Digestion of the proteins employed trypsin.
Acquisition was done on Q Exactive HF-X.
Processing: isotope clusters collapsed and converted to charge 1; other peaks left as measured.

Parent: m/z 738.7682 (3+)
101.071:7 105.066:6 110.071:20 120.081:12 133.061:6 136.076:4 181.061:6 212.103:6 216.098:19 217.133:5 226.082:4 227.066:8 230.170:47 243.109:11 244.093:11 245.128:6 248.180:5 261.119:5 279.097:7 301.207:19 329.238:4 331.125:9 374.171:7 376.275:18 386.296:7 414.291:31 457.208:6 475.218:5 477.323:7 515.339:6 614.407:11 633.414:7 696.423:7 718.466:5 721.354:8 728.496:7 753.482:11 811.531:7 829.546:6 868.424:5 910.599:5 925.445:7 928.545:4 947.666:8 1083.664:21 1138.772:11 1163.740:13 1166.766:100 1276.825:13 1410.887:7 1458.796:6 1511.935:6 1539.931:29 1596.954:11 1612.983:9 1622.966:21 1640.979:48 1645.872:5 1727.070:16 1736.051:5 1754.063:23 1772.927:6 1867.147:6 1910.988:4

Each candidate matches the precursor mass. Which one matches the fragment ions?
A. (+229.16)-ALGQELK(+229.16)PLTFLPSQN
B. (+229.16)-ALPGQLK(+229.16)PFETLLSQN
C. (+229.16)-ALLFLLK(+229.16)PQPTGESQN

B. Matched b and y fragment ions: 5 for A, 11 for B and 5 for C.

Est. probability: 99%
Peak annotations:
immonium Q 101.071
immonium F 120.081
y1 133.061
internal-SQ 216.098
internal-PF-CO 217.133
intact tag 230.170
y2-H2O 243.109
y2-NH3 244.093
internal-PF 245.128
y2 261.119
b1 301.207
y3-NH3 331.125
internal-PFE 374.171
a2 386.296
b2 414.291
internal-PFET 475.218
b5 696.423
internal-PGQLK(+229.16) 753.482
a7 1138.772
b7 1166.766
b9 1410.887
a10 1511.935
b10 1539.931
a11 1612.983
b11-H2O 1622.966
b11 1640.979
b12-H2O 1736.051
b12 1754.063
b13 1867.147